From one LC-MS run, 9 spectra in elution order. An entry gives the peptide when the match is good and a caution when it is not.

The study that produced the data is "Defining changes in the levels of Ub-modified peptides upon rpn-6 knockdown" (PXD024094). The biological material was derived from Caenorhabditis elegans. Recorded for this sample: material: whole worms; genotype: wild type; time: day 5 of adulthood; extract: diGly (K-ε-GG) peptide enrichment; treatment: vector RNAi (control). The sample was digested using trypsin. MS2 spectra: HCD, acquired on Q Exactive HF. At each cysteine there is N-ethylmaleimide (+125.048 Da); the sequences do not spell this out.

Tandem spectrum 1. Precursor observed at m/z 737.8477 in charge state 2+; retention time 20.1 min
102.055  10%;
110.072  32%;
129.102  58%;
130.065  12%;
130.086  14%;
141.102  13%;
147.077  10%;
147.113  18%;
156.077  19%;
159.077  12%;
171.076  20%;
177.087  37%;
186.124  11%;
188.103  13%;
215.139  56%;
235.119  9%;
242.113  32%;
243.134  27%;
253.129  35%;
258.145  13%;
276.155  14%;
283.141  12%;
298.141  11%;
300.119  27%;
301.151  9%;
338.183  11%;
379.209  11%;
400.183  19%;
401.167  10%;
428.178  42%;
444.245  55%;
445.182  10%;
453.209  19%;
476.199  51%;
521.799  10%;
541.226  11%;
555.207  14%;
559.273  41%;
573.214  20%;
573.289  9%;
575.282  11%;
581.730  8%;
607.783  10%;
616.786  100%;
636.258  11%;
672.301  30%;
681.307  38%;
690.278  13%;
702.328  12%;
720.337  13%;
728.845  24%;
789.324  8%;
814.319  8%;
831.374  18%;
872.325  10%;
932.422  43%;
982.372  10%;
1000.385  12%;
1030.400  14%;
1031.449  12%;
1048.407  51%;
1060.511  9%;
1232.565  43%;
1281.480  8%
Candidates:
  IEN(deam)GKTEEEPAEK	confident
Error: -1.8 ppm
Order not fixed by the main ion series: P10-A11
Assignments:
* 102.055 = immonium E
* 129.102 = y1-H2O+
* 130.086 = y1-NH3+
* 147.113 = y1+
* 186.124 = internal-GK
* 215.139 = a2+
* 243.134 = b2+
* 258.145 = y2-H2O+
* 276.155 = y2+
* 298.141 = internal-EPA
* 301.151 = internal-N(deam)GK
* 444.245 = y4+
* 559.273 = y10++
* 573.289 = y5+
* 607.783 = y11-H2O++
* 616.786 = y11++
* 672.301 = y12-H2O++
* 681.307 = y12++
* 702.328 = y6+
* 728.845 = prec-H2O++
* 831.374 = y7+
* 932.422 = y8+
* 1031.449 = b9+
* 1060.511 = y9+
* 1232.565 = y11+

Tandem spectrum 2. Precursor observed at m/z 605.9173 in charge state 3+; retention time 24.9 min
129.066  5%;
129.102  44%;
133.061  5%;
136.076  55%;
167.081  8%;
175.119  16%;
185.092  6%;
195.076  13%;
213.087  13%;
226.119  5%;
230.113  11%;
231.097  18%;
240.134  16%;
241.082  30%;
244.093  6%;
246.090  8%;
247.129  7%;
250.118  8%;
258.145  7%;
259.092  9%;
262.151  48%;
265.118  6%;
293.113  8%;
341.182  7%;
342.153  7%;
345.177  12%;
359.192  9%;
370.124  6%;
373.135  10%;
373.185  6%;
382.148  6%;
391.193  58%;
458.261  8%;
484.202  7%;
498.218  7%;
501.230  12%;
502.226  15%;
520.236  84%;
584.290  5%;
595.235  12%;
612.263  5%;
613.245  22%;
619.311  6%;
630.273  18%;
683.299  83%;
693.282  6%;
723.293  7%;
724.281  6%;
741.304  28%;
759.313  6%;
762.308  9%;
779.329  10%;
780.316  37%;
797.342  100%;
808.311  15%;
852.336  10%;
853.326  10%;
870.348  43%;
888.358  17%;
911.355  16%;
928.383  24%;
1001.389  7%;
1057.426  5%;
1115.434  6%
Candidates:
  EEEKDQEMNYEESR	confident
Error: +2.0 ppm
Order not fixed by the main ion series: E3-Q6
Assignments:
* 136.076 = immonium Y
* 175.119 = y1+
* 231.097 = a2+
* 240.134 = internal-EK-H2O
* 241.082 = b2-H2O+
* 244.093 = internal-DQ
* 246.090 = internal-MN
* 258.145 = internal-EK
* 259.092 = b2+
* 262.151 = y2+
* 265.118 = internal-YE-CO
* 293.113 = internal-YE
* 342.153 = y5++
* 370.124 = b3-H2O+
* 373.135 = internal-DQE
* 373.185 = y3-H2O+
* 391.193 = y3+
* 498.218 = b4-H2O+
* 501.230 = internal-EKDQ
* 502.226 = y4-H2O+
* 520.236 = y4+
* 613.245 = b5-H2O+
* 683.299 = y5+
* 741.304 = b6-H2O+
* 759.313 = b6+
* 779.329 = y12++
* 780.316 = y6-NH3+
* 797.342 = y6+
* 870.348 = b7-H2O+
* 888.358 = b7+
* 911.355 = y7-NH3+
* 928.383 = y7+
* 1001.389 = b8-H2O+
* 1057.426 = y8+
* 1115.434 = b9-H2O+

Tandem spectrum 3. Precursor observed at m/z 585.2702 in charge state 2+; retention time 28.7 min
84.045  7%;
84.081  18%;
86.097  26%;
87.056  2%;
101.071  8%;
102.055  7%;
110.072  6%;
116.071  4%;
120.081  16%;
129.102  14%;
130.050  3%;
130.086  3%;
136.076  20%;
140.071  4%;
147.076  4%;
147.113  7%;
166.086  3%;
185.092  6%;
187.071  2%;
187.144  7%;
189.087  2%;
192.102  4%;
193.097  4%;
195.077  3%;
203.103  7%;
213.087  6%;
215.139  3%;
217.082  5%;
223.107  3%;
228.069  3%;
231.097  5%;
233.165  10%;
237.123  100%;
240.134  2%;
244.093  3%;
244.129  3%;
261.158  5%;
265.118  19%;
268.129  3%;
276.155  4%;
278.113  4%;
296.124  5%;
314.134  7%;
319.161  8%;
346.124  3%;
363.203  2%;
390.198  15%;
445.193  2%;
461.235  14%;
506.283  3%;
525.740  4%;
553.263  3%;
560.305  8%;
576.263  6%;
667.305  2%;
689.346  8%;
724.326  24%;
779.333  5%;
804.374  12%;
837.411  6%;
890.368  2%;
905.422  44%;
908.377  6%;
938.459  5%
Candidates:
  TYTDEVAAGDK	confident
Error: +0.9 ppm
Order not fixed by the main ion series: T1-Y2, G9-D10
Assignments:
* 84.045 = immonium E-H2O
* 84.081 = immonium K-NH3
* 102.055 = immonium E
* 129.102 = y1-H2O+
* 130.086 = y1-NH3+
* 136.076 = immonium Y
* 147.113 = y1+
* 189.087 = internal-TD-CO
* 217.082 = internal-TD
* 237.123 = a2+
* 244.093 = internal-AGD
* 244.129 = y2-H2O+
* 265.118 = b2+
* 319.161 = y3+
* 346.124 = internal-TDE
* 390.198 = y4+
* 445.193 = internal-TDEV
* 461.235 = y5+
* 525.740 = y10-H2O++
* 560.305 = y6+
* 576.263 = prec-H2O++
* 689.346 = y7+
* 804.374 = y8+
* 905.422 = y9+

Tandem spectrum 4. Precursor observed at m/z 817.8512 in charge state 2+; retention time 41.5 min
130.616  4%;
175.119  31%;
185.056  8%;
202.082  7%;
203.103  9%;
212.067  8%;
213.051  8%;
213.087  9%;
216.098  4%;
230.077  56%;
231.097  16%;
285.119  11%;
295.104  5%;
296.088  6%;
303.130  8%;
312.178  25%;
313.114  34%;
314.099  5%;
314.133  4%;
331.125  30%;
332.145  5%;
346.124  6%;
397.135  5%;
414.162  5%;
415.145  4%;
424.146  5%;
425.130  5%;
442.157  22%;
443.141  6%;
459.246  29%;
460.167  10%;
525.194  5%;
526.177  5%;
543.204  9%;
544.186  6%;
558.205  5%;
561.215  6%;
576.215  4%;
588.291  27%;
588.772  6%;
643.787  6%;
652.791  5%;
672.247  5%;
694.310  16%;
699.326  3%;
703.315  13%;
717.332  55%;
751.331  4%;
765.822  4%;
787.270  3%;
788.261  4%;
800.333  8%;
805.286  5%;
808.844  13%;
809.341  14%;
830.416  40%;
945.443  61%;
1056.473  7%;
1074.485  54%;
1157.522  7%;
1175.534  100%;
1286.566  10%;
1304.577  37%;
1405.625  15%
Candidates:
  DNTETEDIEEFHR	confident
Error: +1.4 ppm
Order not fixed by the main ion series: D1-N2
Assignments:
* 175.119 = y1+
* 202.082 = a2+
* 203.103 = internal-TE-CO
* 212.067 = b2-H2O+
* 213.051 = b2-NH3+
* 213.087 = internal-TE-H2O
* 216.098 = internal-NT
* 230.077 = b2+
* 231.097 = internal-TE
* 303.130 = a3+
* 312.178 = y2+
* 313.114 = b3-H2O+
* 314.099 = b3-NH3+
* 314.133 = internal-TET-H2O
* 331.125 = b3+
* 332.145 = internal-TET
* 346.124 = internal-TED
* 442.157 = b4-H2O+
* 443.141 = b4-NH3+
* 459.246 = y3+
* 460.167 = b4+
* 543.204 = b5-H2O+
* 544.186 = b5-NH3+
* 561.215 = b5+
* 588.291 = y4+
* 643.787 = y10-H2O++
* 652.791 = y10++
* 672.247 = b6-H2O+
* 694.310 = y11-H2O++
* 699.326 = y5-H2O+
* 703.315 = y11++
* 717.332 = y5+
* 751.331 = y12-H2O++
* 787.270 = b7-H2O+
* 788.261 = b7-NH3+
* 805.286 = b7+
* 808.844 = prec-H2O++
* 809.341 = prec-NH3++
* 830.416 = y6+
* 945.443 = y7+
* 1056.473 = y8-H2O+
* 1074.485 = y8+
* 1157.522 = y9-H2O+
* 1175.534 = y9+
* 1286.566 = y10-H2O+
* 1304.577 = y10+
* 1405.625 = y11+

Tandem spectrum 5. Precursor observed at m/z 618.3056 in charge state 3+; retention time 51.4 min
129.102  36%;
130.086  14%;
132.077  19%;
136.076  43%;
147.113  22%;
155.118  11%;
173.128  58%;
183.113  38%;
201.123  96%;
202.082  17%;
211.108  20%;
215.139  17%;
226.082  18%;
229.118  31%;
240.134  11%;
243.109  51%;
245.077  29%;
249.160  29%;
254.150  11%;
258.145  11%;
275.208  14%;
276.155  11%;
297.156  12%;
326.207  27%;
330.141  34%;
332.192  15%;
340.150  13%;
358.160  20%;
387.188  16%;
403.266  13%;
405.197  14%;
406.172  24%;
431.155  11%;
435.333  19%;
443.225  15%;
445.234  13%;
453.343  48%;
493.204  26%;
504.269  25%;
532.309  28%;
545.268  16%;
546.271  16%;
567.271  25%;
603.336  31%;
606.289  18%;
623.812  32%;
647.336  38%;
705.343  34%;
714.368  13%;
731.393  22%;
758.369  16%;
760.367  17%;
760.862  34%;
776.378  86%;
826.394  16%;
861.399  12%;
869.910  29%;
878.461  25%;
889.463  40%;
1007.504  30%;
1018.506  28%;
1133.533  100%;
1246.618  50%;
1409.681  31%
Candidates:
  LSNQYIDEIEDEQKK picked at isotope +1	confident
Order not fixed by the main ion series: N3-Q4
Assignments:
* 129.102 = y1-H2O+
* 130.086 = y1-NH3+
* 136.076 = immonium Y
* 147.113 = y1+
* 173.128 = a2+
* 183.113 = b2-H2O+
* 201.123 = b2+
* 202.082 = internal-SN
* 229.118 = internal-ID
* 243.109 = internal-NQ
* 245.077 = internal-DE
* 258.145 = y4-NH3++
* 275.208 = y2+
* 297.156 = b3-H2O+
* 330.141 = internal-SNQ
* 340.150 = internal-IDE-H2O
* 358.160 = internal-IDE
* 403.266 = y3+
* 406.172 = internal-NQY
* 443.225 = b4+
* 445.234 = y7++
* 493.204 = internal-SNQY
* 532.309 = y4+
* 567.271 = y9++
* 606.289 = b5+
* 623.812 = y10++
* 647.336 = y5+
* 705.343 = y11++
* 758.369 = y6-H2O+
* 760.367 = y12-H2O++
* 760.862 = y12-NH3++
* 776.378 = y6+
* 826.394 = y13++
* 861.399 = y14-NH3++
* 869.910 = y14++
* 889.463 = y7+
* 1018.506 = y8+
* 1133.533 = y9+
* 1246.618 = y10+
* 1409.681 = y11+

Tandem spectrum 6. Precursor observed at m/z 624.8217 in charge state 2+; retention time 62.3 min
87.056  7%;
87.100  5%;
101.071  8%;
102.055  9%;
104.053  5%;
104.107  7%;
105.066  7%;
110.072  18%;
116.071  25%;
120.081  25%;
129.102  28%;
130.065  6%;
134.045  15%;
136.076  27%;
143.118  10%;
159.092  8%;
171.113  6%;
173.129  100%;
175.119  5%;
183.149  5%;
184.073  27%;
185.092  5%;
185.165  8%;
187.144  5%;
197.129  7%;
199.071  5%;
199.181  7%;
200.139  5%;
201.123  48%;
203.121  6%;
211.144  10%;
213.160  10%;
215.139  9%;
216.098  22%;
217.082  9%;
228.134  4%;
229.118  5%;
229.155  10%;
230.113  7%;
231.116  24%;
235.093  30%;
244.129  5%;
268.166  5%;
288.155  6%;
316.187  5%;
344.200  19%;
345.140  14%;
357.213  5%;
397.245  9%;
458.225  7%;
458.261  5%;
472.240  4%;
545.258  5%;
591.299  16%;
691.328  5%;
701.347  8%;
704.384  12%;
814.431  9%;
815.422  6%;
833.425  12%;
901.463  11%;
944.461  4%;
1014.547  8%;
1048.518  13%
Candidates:
  SLSQEIKDLTD	confident
Error: +3.5 ppm
Order not fixed by the main ion series: S1-L2, K7-D8
Assignments:
* 101.071 = immonium Q
* 102.055 = immonium E
* 134.045 = y1+
* 173.129 = a2+
* 201.123 = b2+
* 217.082 = y2-H2O+
* 235.093 = y2+
* 288.155 = b3+
* 345.140 = internal-SQE
* 357.213 = internal-IKD
* 458.225 = internal-LSQE
* 458.261 = internal-KDLT
* 472.240 = y8-H2O++
* 545.258 = b5+
* 591.299 = y5+
* 704.384 = y6+
* 815.422 = y7-H2O+
* 833.425 = y7+
* 901.463 = b8+
* 944.461 = y8-NH3+
* 1014.547 = b9+
* 1048.518 = y9+

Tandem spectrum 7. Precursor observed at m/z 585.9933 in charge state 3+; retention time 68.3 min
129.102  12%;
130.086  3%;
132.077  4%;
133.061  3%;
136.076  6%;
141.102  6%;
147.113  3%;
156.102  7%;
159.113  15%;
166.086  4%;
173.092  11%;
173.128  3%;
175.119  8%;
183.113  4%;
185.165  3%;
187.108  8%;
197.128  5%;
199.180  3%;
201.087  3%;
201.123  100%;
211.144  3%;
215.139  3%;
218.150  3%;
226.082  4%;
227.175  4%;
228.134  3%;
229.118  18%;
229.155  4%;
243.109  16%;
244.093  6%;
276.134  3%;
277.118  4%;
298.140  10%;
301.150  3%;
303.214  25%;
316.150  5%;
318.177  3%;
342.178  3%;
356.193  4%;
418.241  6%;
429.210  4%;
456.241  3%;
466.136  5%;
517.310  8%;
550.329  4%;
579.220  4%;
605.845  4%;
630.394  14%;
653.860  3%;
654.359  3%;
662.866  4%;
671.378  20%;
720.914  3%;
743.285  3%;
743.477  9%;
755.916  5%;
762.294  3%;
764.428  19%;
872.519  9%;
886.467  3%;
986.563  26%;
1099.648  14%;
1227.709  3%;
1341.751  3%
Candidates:
  DISVNQLNEIIVDKR	confident
Error: +3.1 ppm
Order not fixed by the main ion series: D1-I2
Assignments:
* 159.113 = internal-SV-CO
* 175.119 = y1+
* 187.108 = internal-SV
* 199.180 = internal-II-CO
* 201.123 = a2+
* 226.082 = internal-NE-H2O
* 227.175 = internal-II
* 228.134 = internal-LN
* 229.118 = b2+
* 243.109 = internal-NQ
* 244.093 = internal-NE
* 298.140 = b3-H2O+
* 301.150 = internal-SVN
* 303.214 = y2+
* 316.150 = b3+
* 342.178 = internal-VNQ
* 356.193 = internal-NQL
* 418.241 = y3+
* 429.210 = internal-SVNQ
* 517.310 = y4+
* 550.329 = y9++
* 605.845 = y10-NH3++
* 630.394 = y5+
* 662.866 = y11-NH3++
* 671.378 = y11++
* 720.914 = y12++
* 743.477 = y6+
* 755.916 = y13-NH3++
* 764.428 = y13++
* 872.519 = y7+
* 986.563 = y8+
* 1099.648 = y9+
* 1227.709 = y10+
* 1341.751 = y11+

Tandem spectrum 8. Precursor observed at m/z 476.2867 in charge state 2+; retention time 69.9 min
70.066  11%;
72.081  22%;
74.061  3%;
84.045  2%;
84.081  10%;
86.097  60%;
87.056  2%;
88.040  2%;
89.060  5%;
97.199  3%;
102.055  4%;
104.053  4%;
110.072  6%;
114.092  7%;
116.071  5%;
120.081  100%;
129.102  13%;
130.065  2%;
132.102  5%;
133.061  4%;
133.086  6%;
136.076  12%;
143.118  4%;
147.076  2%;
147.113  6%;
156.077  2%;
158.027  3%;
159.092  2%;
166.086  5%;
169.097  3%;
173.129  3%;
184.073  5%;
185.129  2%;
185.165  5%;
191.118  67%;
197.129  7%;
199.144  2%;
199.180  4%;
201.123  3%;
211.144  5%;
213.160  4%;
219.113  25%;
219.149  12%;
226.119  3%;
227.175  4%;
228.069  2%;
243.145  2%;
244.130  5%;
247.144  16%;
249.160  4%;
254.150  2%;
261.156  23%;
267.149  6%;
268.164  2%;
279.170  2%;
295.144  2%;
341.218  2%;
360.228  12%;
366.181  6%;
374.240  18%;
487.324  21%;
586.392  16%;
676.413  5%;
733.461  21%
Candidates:
  AFFVIINK	confident
Error: -0.1 ppm
Order not fixed by the main ion series: A1-F2
Assignments:
* 72.081 = immonium V
* 84.081 = immonium K-NH3
* 86.097 = immonium L/I
* 87.056 = immonium N
* 120.081 = immonium F
* 129.102 = y1-H2O+
* 147.113 = y1+
* 185.165 = internal-VI-CO
* 191.118 = a2+
* 199.180 = internal-II-CO
* 213.160 = internal-VI
* 219.113 = b2+
* 219.149 = internal-FV-CO
* 227.175 = internal-II
* 243.145 = y2-H2O+
* 244.130 = y2-NH3+
* 247.144 = internal-FV
* 261.156 = y2+
* 267.149 = internal-FF-CO
* 295.144 = internal-FF
* 341.218 = internal-IIN
* 360.228 = internal-FVI
* 366.181 = b3+
* 374.240 = y3+
* 487.324 = y4+
* 586.392 = y5+
* 733.461 = y6+

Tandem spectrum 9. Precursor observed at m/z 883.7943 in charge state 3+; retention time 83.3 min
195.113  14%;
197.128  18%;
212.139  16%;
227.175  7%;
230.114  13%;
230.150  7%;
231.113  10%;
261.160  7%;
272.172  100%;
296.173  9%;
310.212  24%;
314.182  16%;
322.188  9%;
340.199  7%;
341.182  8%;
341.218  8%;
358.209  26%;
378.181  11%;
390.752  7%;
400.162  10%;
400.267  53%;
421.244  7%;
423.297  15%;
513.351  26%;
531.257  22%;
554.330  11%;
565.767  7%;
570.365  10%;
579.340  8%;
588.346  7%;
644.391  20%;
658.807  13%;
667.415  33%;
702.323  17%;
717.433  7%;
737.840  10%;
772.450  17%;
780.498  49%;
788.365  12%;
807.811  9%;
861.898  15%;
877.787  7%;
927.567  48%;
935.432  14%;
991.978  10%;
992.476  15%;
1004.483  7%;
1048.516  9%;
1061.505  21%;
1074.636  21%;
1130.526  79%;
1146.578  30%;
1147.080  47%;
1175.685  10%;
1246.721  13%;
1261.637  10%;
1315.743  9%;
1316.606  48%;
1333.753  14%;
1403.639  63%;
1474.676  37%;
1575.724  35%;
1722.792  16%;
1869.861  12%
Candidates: not identified